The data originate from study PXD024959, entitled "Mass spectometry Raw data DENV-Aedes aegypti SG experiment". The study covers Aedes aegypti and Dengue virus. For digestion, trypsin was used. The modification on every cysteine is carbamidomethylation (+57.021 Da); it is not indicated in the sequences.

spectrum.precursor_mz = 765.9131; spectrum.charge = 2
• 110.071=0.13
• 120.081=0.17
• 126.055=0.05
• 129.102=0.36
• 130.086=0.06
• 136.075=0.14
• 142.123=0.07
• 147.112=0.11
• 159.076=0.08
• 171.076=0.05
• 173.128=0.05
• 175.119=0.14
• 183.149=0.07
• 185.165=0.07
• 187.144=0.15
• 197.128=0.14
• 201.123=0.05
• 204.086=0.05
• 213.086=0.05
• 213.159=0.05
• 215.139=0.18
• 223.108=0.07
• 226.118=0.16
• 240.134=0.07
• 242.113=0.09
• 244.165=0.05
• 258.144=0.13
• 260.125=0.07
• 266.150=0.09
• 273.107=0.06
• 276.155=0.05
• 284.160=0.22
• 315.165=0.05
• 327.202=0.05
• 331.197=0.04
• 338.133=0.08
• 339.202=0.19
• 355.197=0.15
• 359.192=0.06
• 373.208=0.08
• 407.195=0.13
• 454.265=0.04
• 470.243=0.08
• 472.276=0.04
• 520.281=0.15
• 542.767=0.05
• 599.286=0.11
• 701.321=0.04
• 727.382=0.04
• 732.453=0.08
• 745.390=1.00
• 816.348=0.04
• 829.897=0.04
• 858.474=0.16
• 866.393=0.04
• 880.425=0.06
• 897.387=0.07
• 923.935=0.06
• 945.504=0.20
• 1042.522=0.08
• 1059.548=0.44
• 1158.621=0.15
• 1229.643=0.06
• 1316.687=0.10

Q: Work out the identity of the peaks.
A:
- y1 +K, 147.112
- y2 +E, 276.155
- y3 +M, 407.195
- y4 +L, 520.281
- y6 +PQ, 745.390
- y7 +L, 858.474
- y8 +S, 945.504
- y9 +N, 1059.548
- y10 +V, 1158.621
- y11 +A, 1229.643
- y12 +S, 1316.687
- b2 +LT, 215.139
- b4 +SA, 373.208
- b5 +V, 472.276
- y1-H2O, 129.102
- y1-NH3, 130.086
- y2-H2O, 258.144
- y6-H2O, 727.382
- y9-NH3, 1042.522
- b2-H2O, 197.128
- b3-H2O, 284.160
- b4-H2O, 355.197
- b5-H2O, 454.265
- a2, 187.144
- int(SA), 159.076
- int(SL-CO), 173.128
- int(SL), 201.123
- int(PQ), 226.118
- int(TSA-H2O), 242.113
- int(TSA), 260.125
- int(NSL), 315.165
- int(LPQ), 339.202
- int(TSAV), 359.192
- int(PQLM), 470.243
- int(PQLME), 599.286

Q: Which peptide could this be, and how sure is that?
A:
1. LTSAVNSLPQLMEK [0.99]

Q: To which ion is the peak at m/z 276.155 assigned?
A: For m/z 276.155, the assignment is y2: the last 2 residues (EK), charge 1+.